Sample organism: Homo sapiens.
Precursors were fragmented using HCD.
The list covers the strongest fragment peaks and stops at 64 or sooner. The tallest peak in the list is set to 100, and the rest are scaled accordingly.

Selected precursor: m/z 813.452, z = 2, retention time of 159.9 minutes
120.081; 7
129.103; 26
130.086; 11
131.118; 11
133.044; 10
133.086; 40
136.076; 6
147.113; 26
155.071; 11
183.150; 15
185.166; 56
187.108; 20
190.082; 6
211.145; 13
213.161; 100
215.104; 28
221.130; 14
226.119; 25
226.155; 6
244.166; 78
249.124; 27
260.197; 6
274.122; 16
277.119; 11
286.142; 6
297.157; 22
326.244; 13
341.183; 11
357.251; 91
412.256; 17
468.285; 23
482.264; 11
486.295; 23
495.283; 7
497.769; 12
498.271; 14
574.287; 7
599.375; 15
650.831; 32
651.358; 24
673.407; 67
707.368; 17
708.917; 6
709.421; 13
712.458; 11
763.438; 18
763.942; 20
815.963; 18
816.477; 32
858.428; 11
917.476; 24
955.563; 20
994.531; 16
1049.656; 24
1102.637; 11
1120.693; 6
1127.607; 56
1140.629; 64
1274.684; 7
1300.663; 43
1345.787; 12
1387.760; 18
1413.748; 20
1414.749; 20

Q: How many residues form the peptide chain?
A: Residue count: 14.

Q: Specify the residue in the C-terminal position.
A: It is lysine (K).

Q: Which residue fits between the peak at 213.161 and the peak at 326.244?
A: Gap 113.083: leucine or isoleucine (L/I), residue mass 113.084.

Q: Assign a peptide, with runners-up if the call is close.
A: VLLC(cam)GQNELLEPLK - 99%

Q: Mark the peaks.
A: 147.113 is y1, 260.197 is y2, 357.251 is y3, 486.295 is y4, 599.375 is y5, 712.458 is y6, 955.563 is y8, 1300.663 is y11, 650.831 is y11++, 1413.748 is y12, 707.368 is y12++, 213.161 is b2, 326.244 is b3, 1140.629 is b10, 129.103 is y1-H2O, 130.086 is y1-NH3, 468.285 is y4-H2O, 412.256 is y7-H2O++, 185.166 is a2, 183.150 is int(PL-CO), 211.145 is int(PL), 274.122 is int(LC(cam)), 133.044 is Imm-C(cam), 1414.749 is y12 13C